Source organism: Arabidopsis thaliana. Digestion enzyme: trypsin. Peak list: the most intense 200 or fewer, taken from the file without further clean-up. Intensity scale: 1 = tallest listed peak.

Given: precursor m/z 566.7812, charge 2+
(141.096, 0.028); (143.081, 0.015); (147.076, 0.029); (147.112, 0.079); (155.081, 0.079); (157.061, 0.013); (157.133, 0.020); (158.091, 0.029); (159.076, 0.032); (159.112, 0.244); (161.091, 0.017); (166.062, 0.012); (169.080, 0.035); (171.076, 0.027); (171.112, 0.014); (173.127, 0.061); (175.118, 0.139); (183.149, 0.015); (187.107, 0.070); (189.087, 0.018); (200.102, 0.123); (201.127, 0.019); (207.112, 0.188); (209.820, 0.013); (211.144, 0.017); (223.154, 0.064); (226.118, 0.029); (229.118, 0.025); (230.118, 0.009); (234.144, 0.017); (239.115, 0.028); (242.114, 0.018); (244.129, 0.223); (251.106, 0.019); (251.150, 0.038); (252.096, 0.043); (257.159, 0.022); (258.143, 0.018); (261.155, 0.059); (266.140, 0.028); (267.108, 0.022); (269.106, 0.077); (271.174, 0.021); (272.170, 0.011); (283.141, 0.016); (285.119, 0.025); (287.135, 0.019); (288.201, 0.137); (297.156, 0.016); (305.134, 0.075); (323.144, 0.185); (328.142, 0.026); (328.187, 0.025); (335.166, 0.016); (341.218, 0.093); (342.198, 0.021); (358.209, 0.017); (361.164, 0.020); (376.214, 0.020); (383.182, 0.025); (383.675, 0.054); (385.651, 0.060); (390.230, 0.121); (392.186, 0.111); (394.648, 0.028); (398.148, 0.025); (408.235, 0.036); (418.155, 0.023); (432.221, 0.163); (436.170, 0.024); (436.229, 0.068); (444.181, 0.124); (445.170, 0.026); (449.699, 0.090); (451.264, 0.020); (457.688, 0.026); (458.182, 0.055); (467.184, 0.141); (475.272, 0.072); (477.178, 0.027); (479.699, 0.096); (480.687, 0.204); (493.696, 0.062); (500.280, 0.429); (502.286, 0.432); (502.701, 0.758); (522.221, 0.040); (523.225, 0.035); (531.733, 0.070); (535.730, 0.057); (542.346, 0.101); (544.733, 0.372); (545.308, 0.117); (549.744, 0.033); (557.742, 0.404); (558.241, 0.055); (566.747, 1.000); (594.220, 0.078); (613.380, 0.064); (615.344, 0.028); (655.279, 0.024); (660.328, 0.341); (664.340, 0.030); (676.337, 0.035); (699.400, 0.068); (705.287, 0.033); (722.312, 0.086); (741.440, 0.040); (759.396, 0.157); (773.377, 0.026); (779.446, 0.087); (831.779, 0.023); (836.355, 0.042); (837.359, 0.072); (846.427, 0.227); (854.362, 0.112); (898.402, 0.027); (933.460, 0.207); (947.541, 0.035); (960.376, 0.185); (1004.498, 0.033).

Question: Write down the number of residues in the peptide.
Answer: 12 residues in total.

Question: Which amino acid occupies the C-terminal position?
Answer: That is lysine (K).

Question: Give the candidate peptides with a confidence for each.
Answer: GAASSVDLGNNK [very high, 99%]

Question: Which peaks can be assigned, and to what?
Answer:
- y1, 147.11
- y2, 261.16
- y4, 432.22
- y5, 545.31
- y6, 660.33
- y7, 759.40
- y8, 846.43
- y9, 933.46
- y10, 1004.50
- b3, 200.10
- b4, 287.14
- y2-NH3, 244.13